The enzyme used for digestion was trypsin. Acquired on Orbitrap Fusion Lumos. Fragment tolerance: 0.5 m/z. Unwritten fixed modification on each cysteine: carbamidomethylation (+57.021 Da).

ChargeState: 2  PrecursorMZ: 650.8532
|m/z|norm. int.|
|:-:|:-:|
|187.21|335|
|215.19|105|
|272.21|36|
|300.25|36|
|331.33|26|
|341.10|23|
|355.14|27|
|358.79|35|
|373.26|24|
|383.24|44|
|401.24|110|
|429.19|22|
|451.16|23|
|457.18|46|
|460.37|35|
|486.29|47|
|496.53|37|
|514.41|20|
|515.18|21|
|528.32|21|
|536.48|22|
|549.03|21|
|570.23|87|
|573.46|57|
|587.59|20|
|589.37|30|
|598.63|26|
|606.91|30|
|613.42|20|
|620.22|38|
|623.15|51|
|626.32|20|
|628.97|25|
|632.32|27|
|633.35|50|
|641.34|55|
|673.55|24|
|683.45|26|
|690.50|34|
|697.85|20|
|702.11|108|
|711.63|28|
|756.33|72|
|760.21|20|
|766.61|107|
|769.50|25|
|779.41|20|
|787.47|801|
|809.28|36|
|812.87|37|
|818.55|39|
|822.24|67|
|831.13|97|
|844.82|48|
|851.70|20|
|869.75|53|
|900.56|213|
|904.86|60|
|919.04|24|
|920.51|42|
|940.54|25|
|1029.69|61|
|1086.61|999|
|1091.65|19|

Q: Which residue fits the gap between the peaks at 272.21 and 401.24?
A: That is a gap of 129.03, so it matches glutamate (E) (residue mass 129.04).

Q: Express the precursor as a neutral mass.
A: It comes to 1299.692 Da, via (m/z − 1.00728) × 2.

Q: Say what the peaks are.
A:
y3: 331.33
y4: 460.37
y5: 589.37
y6: 690.50
y7: 787.47
y8: 900.56
y9: 1029.69
y10: 1086.61
b2: 215.19
b3: 272.21
b4: 401.24
b5: 514.41
y7-H2O: 769.50
b4-H2O: 383.24
a2: 187.21
a4: 373.26
a5: 486.29

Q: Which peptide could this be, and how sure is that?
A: TIGEIPTEEIAK
Estimated confidence: confident
Lower-ranked matches: none found

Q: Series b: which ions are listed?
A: b2, b3, b4 and b5.

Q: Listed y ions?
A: y3, y4, y5, y6, y7, y8, y9 and y10.